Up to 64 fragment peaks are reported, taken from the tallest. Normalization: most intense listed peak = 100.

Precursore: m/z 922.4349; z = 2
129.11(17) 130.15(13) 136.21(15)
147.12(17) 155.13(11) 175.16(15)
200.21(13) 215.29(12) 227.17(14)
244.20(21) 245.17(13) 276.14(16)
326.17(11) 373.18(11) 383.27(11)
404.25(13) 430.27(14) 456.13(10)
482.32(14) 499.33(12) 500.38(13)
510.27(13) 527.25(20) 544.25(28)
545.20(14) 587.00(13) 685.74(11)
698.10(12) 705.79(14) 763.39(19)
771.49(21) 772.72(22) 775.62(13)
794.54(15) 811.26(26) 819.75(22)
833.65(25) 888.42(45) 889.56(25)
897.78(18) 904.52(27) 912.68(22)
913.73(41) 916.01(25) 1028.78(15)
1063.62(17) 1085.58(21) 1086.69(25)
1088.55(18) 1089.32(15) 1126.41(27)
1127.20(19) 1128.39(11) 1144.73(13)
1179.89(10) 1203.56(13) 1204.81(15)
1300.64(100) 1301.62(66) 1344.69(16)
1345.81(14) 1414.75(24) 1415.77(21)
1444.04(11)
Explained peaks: 1300.64: y11, 1301.62: y11 iso1, 888.42: y7, 913.73: p-H2O^2+, 544.25: b5, 889.56: y7 iso1, 1414.75: y12, 1415.77: y12 iso1, 527.25: b5-NH3, 1088.55: y9, 276.14: y2, 136.21: Y immonium, 175.16: y1, 430.27: b4, 404.25: y3, 1203.56: y10, 155.13: b2
Match: GPFQNPDSISAYYQTR 0.99
Mods: none
Formula: C82H118N22O27
Calculated monoisotopic mass: 1842.8537 Da
Precursor mass error: +0.9 ppm
Share of listed intensity explained: 39%
Backbone bonds with an ion: 9 of 15
Measured neutral mass: 1842.855 Da
Order not shown by the fragments: G1-P2, F3-Q4, S8-I9, S10-Y13

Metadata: This one is from Arabidopsis thaliana. The sample: material: seedlings; time: 10 days old. Digest: trypsin. What were the spectra measured on? Orbitrap Fusion. Fragment masses are of low resolution, good to about 0.5 m/z.